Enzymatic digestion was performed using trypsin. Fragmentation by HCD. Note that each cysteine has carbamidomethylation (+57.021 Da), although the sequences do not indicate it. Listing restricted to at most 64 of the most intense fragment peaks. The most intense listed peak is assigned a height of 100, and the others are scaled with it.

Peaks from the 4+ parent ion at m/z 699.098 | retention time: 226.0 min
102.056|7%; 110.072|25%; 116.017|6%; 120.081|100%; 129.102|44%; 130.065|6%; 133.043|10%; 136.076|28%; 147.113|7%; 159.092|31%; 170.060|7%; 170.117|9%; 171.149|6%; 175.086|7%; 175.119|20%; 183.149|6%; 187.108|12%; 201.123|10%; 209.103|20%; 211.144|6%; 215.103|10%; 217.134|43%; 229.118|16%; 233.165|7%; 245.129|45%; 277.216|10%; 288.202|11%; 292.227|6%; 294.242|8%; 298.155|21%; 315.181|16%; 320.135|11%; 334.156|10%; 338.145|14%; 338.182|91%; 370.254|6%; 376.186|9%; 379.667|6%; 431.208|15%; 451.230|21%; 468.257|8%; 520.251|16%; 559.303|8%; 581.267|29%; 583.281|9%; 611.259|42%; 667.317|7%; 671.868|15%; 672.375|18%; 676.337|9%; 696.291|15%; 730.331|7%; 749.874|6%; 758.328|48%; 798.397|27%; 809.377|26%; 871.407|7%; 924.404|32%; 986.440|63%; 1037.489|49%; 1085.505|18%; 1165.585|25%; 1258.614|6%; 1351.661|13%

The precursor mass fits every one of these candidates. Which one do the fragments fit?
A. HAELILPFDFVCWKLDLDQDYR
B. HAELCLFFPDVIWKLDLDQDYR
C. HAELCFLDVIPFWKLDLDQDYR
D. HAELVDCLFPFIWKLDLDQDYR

C

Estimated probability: 99%
Identified fragments: {"y1": 175.119, "y2": 338.182, "y4": 581.267, "y5": 696.291, "y6": 809.377, "y7": 924.404, "y8": 1037.489, "y9": 1165.585, "y10": 1351.661, "y10++": 676.337, "y11++": 749.874, "y12++": 798.397, "b2": 209.103, "b3": 338.145, "b4": 451.230, "b5": 611.259, "b6": 758.328, "b6++": 379.667, "b7": 871.407, "b8": 986.440, "b9": 1085.505, "b3-H2O": 320.135, "a6": 730.331, "int. IP-CO": 183.149, "int. DV-CO": 187.108, "int. LD-CO": 201.123, "int. IP": 211.144, "int. DV": 215.103, "int. PF-CO": 217.134, "int. LD": 229.118, "int. PF": 245.129, "int. WK": 315.181, "int. FW": 334.156, "int. FLD": 376.186, "int. PFW": 431.208, "int. PFWK": 559.303, "imm. E": 102.056, "imm. H": 110.072, "imm. F": 120.081, "imm. C(cam)": 133.043, "imm. Y": 136.076, "imm. W": 159.092}